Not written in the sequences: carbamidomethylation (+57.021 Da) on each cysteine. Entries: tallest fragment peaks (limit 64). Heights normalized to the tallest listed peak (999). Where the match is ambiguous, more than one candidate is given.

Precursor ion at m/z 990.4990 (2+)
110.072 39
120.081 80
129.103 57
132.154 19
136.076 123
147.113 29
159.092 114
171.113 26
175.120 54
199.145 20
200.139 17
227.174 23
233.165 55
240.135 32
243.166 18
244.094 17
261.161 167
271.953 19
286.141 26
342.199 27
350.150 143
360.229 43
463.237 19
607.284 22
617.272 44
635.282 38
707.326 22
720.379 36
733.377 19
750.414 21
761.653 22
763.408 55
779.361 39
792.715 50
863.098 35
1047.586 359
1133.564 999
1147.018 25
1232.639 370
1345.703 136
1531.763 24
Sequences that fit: {"EGVYWIVPSADLTGVMSR": "probable, 90%"}
PTMs: none
Theoretical neutral mass: 1978.9822 Da
Mass error: +0.6 ppm
Explained intensity: 62%
Backbone bonds with an ion: 7 of 17
Taxon: Trypanosoma brucei
Precursor neutral mass: 1978.983 Da
Residues the ladder does not order: E1-V3, P8-D11, L12-S17
Fragment assignments: 136.076 immonium Y; 159.092 immonium W; 175.120 y1; 286.141 b3; 350.150 int. YW; 463.237 int. YWI; 607.284 a5; 617.272 b5-H2O; 635.282 b5; 763.408 y7; 1133.564 y11; 1232.639 y12; 1345.703 y13; 1531.763 y14

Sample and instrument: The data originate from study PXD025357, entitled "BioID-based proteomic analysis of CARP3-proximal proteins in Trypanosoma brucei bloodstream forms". The origin of the sample is Trypanosoma brucei. Sample details: material: cells; time: bloodstream form. The protein sample was treated with trypsin for digestion. Instrument used: Q Exactive. Where isotope peaks gave a fragment's charge, it was converted to its singly charged m/z.